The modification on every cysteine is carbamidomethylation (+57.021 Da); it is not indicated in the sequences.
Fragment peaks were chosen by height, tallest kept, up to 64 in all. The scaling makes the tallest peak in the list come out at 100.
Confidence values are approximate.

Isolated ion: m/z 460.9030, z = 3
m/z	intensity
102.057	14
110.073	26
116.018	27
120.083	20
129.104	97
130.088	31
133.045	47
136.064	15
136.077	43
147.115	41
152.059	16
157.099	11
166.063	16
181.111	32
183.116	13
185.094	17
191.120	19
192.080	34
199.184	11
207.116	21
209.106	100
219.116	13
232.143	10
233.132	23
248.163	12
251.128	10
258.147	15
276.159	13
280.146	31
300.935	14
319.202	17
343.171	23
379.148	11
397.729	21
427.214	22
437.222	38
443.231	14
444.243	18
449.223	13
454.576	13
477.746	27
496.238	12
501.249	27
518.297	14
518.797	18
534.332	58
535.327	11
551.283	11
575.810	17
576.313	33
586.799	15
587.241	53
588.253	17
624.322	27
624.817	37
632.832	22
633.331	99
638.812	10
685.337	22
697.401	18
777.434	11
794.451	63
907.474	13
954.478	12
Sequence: AHAFCPYSKATK (secure, 99%)
PTMs: only the fixed ones
Molecular formula: C62H93N17O17S
Calculated monoisotopic mass: 1379.6656 Da
Error: +15.6 ppm
Intensity explained: 49%
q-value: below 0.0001
Neutral mass: 1379.687 Da
Fragment assignments:
110.07,Imm-H
120.08,Imm-F
129.10,y1-18
130.09,y1-17
133.05,Imm-C(cam)
136.08,Imm-Y
147.12,y1
181.11,a2
209.11,b2
248.16,y2
280.15,b3
319.20,y3
379.15,int AFC
397.73,y7^2
427.21,b4
437.22,y11^3
477.75,y8^2
534.33,y5
551.28,y9^2
586.80,y10^2
697.40,y6
794.45,y7
954.48,y8

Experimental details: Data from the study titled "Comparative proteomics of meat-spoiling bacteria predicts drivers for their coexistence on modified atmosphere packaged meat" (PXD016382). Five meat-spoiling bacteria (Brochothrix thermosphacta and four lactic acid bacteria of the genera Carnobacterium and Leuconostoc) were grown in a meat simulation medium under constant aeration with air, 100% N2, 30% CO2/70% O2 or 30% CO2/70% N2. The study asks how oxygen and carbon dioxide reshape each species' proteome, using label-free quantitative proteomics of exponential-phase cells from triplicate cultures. Experimental condition: material: bacterial cells; medium: meat simulation medium; time: exponential growth phase. Enzymatic digestion was performed using trypsin. Spectra were recorded on Q Exactive HF-X using HCD fragmentation.